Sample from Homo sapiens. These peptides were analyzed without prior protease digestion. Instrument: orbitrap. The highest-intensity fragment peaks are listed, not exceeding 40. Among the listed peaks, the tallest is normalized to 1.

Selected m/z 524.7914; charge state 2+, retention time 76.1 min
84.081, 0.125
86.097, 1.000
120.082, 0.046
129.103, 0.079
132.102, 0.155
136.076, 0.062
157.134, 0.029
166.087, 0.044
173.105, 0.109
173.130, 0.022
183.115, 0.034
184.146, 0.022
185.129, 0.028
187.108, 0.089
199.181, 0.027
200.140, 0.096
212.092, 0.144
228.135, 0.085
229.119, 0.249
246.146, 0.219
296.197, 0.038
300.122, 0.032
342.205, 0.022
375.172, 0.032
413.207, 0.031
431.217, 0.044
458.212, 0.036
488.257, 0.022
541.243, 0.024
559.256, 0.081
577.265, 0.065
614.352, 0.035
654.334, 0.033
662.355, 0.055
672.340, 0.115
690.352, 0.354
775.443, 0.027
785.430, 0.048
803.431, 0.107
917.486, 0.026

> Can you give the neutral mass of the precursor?
(m/z − 1.00728) × 2 = 1047.568 Da.

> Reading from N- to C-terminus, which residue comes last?
Leucine or isoleucine, written L/I.

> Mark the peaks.
132.102,y1
246.146,y2
375.172,b3
577.265,b5
690.352,b6
803.431,b7
917.486,b8
228.135,y2-H2O
229.119,y2-NH3
342.205,y3-NH3
458.212,b4-H2O
559.256,b5-H2O
672.340,b6-H2O
785.430,b7-H2O
662.355,a6
775.443,a7
431.217,DTTL internal
84.081,immonium K-NH3
86.097,immonium L/I

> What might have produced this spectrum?
KMDTTLINI, secure, 99%

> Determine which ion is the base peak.
Identity of m/z 86.097: immonium L/I - the immonium ion of leucine or isoleucine.

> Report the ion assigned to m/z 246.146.
It is y2 at m/z 246.146: the last 2 residues (NI), charge 1+.

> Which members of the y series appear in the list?
y1 and y2.

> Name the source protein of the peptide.
Bridge-like lipid transfer protein family member 1 (BLTP1, Q2LD37), residues 4235 to 4243.